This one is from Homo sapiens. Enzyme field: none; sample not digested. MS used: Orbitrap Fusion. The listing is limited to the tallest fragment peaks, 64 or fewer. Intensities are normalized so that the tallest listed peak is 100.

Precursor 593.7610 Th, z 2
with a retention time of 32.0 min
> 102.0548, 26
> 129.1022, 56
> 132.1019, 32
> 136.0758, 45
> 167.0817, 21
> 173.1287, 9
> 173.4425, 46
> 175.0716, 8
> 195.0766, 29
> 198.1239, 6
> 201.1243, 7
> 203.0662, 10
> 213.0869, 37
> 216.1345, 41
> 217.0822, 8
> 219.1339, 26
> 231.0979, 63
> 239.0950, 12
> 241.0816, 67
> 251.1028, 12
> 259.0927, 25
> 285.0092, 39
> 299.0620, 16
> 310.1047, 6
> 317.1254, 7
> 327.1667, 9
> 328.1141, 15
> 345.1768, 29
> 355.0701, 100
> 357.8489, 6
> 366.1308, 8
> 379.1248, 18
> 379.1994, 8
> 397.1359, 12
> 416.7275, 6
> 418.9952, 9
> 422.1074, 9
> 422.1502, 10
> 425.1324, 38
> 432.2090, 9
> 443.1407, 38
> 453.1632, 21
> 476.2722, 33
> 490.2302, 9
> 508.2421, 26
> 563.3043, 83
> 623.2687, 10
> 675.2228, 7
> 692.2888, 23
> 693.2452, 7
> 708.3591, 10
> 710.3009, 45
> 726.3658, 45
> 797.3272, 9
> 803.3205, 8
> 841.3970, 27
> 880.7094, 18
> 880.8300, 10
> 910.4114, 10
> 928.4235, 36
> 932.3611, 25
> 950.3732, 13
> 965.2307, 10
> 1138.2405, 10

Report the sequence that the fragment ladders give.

At charge 2+, a precursor m/z of 593.7610 gives a neutral mass of 1185.507 Da.

y series read C-terminus first; origin at water plus a proton (19.018):
y1 132.1019: +113.0841 = L/I
y2 219.1339: +87.0320 = S
y4 476.2722: +257.1383 = perhaps E + K, or R + T (order unknown)
y5 563.3043: +87.0321 = S
y6 726.3658: +163.0615 = Y
y7 841.3970: +115.0312 = D
y8 928.4235: +87.0265 = S
From the final y ion to the whole peptide (MH+): 258.09 = tentatively E + E

The steps fix [gap 258.09]SDYS[gap 257.1383]SL, where a mass stands for residues that they leave open. I and L are not distinguished.

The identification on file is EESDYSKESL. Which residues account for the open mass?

EE weighs 258.085, for the gap of 258.09.
KE weighs 257.138, for the gap of 257.1383.
Its calculated mass is 1185.504 Da, and the precursor gives 1185.507.

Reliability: 99%
Ion assignments: a1 = 102.05; y1 = 132.10; imm Y = 136.08; internal SD-CO = 175.07; internal SK-H2O = 198.12; y2-H2O = 201.12; internal SD = 203.07; internal SK = 216.13; internal ES = 217.08; y2 = 219.13; a2 = 231.10; b2-H2O = 241.08; internal YS = 251.10; b2 = 259.09; internal SKE-H2O = 327.17; b3-H2O = 328.11; internal SKE = 345.18; internal SDY = 366.13; internal YSK = 379.20; internal SKES = 432.21; b4-H2O = 443.14; internal SDYS = 453.16; y4 = 476.27; internal YSKE = 508.24; y5 = 563.30; y6-H2O = 708.36; y6 = 726.37; y7 = 841.40; y8-H2O = 910.41; y8 = 928.42; b8-H2O = 950.37